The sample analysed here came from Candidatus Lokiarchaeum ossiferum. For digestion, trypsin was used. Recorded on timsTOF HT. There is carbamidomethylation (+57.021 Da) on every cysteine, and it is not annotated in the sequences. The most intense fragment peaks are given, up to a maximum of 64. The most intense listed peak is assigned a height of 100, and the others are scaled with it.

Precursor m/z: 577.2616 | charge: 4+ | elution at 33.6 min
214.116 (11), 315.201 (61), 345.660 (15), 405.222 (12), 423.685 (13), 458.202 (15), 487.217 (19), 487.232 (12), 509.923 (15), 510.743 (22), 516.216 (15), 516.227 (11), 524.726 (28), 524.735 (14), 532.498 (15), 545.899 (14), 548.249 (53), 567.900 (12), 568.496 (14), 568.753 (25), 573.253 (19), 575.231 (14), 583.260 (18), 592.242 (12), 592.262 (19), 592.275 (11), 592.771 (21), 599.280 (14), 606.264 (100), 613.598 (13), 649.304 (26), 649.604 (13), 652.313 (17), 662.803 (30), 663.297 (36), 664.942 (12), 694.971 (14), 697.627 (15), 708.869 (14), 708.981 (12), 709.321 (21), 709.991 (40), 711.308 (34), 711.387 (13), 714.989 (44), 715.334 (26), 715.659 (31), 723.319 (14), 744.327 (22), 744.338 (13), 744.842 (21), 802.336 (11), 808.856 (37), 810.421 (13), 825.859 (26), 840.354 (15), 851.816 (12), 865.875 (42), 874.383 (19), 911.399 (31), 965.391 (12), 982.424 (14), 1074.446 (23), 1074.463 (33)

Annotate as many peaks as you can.
315.201 y3 +PAK; 345.660 y6++ +NTC; 982.424 y8 +YE; 652.313 y11++ +AHL; 714.989 y17+++; 711.308 b5; 874.383 b6 +Y; 1074.446 b8 +EA; 606.264 b9++ +H; 662.803 b10++ +L; 744.338 b11++ +Y; 808.856 b12++ +E; 865.875 b13++ +N; 458.202 y4-NH3; 802.336 y7-NH3; 965.391 y8-NH3; 911.399 y15-H2O++; 548.249 FRDE internal; 744.842 b11++ isotope

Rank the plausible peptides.
1) YFRDEYEAHLYENTCPAK, secure, 99%

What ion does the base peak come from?
That peak, m/z 606.264, is b9++: the first 9 residues (YFRDEYEAH), charge 2+.

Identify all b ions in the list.
b5, b6, b8, b9, b10, b11, b12 and b13.

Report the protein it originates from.
4Fe-4S ferredoxin-type domain-containing protein (NEF87_001208, A0ABY6HN34), residues 562 to 579.